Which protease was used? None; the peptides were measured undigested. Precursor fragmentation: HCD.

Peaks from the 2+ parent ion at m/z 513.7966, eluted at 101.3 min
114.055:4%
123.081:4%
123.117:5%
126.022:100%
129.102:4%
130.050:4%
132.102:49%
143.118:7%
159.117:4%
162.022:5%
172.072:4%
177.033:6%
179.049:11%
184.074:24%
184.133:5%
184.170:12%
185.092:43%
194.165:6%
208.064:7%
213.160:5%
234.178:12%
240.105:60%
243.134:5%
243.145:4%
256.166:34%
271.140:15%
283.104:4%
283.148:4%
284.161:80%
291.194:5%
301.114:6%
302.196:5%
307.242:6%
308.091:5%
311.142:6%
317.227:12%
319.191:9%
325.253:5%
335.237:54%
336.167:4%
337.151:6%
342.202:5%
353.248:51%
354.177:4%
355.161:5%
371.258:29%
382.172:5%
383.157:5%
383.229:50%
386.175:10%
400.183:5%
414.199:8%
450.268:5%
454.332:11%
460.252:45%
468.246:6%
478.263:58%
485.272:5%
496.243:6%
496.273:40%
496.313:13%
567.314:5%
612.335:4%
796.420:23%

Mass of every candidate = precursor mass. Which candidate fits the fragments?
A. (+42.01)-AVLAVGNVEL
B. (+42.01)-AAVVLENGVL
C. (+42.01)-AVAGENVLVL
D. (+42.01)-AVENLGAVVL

(+42.01)-AAVVLENGVL (B).

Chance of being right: 0.99
Fragment annotation: 284.161 = b3, 383.229 = b4, 132.102 = y1, 185.092 = b2, 256.166 = a3, 796.420 = b8, 271.140 = int. NGV, 496.313 = b5, 414.199 = int. LENG, 301.114 = int. ENG, 213.160 = y2-H2O, 342.202 = int. VLE, 400.183 = int. ENGV, 114.055 = b1, 283.104 = int. ENG-H2O